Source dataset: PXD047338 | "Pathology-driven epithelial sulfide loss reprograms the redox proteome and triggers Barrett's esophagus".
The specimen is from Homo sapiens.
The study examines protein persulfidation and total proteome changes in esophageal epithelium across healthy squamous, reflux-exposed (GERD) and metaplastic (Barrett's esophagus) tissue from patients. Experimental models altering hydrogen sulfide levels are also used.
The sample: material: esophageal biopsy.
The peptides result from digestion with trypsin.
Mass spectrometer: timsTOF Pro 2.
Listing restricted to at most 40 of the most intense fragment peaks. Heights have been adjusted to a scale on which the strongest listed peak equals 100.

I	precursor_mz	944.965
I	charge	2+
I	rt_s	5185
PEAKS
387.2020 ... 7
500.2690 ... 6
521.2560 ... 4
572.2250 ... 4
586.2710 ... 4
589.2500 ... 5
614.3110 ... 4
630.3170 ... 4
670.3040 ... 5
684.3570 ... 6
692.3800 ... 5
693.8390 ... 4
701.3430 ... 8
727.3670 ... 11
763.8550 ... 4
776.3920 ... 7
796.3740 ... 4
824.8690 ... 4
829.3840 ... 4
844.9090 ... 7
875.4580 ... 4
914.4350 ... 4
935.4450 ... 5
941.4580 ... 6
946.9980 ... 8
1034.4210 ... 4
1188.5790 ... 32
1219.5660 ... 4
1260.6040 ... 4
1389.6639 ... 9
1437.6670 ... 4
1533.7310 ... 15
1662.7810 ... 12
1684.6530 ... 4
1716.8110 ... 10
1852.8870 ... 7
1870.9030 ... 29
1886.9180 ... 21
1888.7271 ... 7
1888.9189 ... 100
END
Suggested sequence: LLEGSGGSPSEVFEIDPR
Probability: 99%
Lower-ranked matches: -
Modified residues: none
Elemental formula: C82H129N21O30
Calculated monoisotopic mass: 1887.9214 Da
From protein: Cadherin EGF LAG seven-pass G-type receptor 2 (CELSR2, Q9HCU4)
Protein positions: 328-345
Order not fixed by the main ion series: L1-E3, G4-S5, P9-E11, D16-R18
Matched peaks: 387.2020 is y3, 500.2690 is b5, 614.3110 is b7, 701.3430 is b8, 776.3920 is y6, 875.4580 is y7, 1188.5790 is y10, 1260.6040 is b13, 1389.6639 is b14, 1533.7310 is y15, 1888.9189 is precursor